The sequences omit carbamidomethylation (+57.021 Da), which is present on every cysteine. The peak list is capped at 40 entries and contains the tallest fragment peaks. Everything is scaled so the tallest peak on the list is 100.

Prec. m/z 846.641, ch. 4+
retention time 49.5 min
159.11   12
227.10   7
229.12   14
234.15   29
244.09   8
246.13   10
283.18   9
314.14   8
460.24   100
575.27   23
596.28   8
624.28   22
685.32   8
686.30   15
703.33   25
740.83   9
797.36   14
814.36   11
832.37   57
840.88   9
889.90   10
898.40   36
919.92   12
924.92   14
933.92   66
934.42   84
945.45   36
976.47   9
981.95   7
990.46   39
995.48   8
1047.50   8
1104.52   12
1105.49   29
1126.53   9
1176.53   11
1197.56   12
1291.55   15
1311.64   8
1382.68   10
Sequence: SVNEGHPDKLCDQISDAILDACLEQDPESK
Match confidence: almost certain, 99%
Modifications: only the fixed ones | Share of listed intensity explained: 88% | Backbone bonds with an ion: 16 of 29 | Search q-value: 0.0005 | Observed mass: 3382.535 Da | Termini: one end was not made by the enzyme
Peak labels:
159.11   12 <a2>
227.10   7 <internal-PE>
229.12   14 <internal-LD>
234.15   29 <y2>
244.09   8 <internal-NE>
246.13   10 <?>
283.18   9 <?>
314.14   8 <internal-PES>
460.24   100 <y4>
575.27   23 <y5>
596.28   8 <a6>
624.28   22 <b6>
685.32   8 <y6-H2O>
686.30   15 <y6-NH3>
703.33   25 <y6>
740.83   9 <b13++>
797.36   14 <b14++>
814.36   11 <y7-H2O>
832.37   57 <y7>
840.88   9 <b15++>
889.90   10 <?>
898.40   36 <b16++>
919.92   12 <?>
924.92   14 <b17-H2O++>
933.92   66 <b17++>
934.42   84 <b17++ 13C>
945.45   36 <y8>
976.47   9 <?>
981.95   7 <b18-NH3++>
990.46   39 <b18++>
995.48   8 <?>
1047.50   8 <?>
1104.52   12 <b20++>
1105.49   29 <y9>
1126.53   9 <?>
1176.53   11 <y10>
1197.56   12 <?>
1291.55   15 <y11>
1311.64   8 <?>
1382.68   10 <?>

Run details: The sample under study is from Arabidopsis thaliana. Experimental condition: material: whole seedlings; time: 11 days old. The protease used was trypsin. For these measurements the instrument was Orbitrap Fusion Lumos and fragmentation was done by HCD.